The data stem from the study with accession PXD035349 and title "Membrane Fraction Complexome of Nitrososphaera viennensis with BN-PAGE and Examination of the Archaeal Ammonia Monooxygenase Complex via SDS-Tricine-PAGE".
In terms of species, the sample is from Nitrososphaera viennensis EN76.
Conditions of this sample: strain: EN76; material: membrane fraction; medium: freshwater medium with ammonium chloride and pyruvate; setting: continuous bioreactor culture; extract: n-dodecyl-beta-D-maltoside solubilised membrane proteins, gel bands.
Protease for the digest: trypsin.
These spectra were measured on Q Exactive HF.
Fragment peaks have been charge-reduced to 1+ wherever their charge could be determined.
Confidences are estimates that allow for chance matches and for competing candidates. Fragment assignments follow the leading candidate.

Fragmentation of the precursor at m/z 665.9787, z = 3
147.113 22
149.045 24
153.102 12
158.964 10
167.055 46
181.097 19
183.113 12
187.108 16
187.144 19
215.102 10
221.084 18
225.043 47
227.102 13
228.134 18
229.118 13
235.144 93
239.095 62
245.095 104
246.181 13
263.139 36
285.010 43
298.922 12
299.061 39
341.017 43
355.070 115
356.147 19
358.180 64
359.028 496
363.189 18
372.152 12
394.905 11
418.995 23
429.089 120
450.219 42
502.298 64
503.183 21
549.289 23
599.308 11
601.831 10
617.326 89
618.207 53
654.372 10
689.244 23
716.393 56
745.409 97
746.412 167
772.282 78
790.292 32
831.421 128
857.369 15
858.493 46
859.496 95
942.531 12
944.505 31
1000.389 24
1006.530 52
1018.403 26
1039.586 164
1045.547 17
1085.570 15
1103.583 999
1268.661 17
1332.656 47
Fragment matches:
831.421  y8
235.144  a2
617.326  y6
502.298  y5
716.393  y7
263.139  b2
944.505  y9
147.113  y1
1045.547  y10
246.181  y2
Sequence: YVPEEM(ox)DATIDVDGAQVK [good]
Calculated monoisotopic mass: 1994.9143 Da
Mass error: -0.0 ppm
Intensity explained: 13%
Bond coverage: 9 of 17
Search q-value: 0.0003
From protein: Uncharacterized protein (NVIE_018560, A0A060HRG3)
Residues: 196-213
Residues whose order the peaks leave open: Y1-V2, P3-A8, G14-Q16